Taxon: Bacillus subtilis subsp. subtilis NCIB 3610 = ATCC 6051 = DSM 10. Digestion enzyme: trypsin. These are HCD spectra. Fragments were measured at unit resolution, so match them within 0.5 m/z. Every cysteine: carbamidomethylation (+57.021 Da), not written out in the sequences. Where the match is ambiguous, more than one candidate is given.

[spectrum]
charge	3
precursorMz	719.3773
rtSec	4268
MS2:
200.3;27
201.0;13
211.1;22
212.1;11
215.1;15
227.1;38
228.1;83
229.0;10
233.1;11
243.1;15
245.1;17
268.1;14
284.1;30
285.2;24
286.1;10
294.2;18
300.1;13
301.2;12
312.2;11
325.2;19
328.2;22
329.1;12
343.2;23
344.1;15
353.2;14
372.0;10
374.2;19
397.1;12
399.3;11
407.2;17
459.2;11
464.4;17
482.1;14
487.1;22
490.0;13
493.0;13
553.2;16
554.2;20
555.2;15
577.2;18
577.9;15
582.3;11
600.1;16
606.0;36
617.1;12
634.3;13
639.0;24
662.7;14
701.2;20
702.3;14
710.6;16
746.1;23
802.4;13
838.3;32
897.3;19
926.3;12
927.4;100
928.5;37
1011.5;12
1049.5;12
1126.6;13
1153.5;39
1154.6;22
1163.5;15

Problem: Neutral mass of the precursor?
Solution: 2155.110 Da = 3 × (m/z − 1.00728).

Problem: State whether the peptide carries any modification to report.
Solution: Yes, list cyclisation to pyroglutamate on the N-terminus.

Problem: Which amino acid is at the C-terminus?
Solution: That is arginine (R).

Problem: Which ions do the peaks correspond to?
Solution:
  600.1 y4
  1049.5 y9
  1163.5 y11
  639.0 y12++
  746.1 y14++
  802.4 y15++
  838.3 y16++
  353.2 b4
  482.1 b5
  553.2 b6
  710.6 b16++
  554.2 y10++ or b12++
  582.3 y11++ or y4-H2O

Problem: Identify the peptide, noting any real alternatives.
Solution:
  [Gln->pyro-Glu]-QGALEAITIIGGAGLAHYFDR, 99%

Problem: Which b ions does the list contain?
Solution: b4, b5, b6 and b16.

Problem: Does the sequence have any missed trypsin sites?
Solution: No missed cleavages.

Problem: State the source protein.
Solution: Toxin YwqJ (ywqJ, P96722), residues 385 to 405.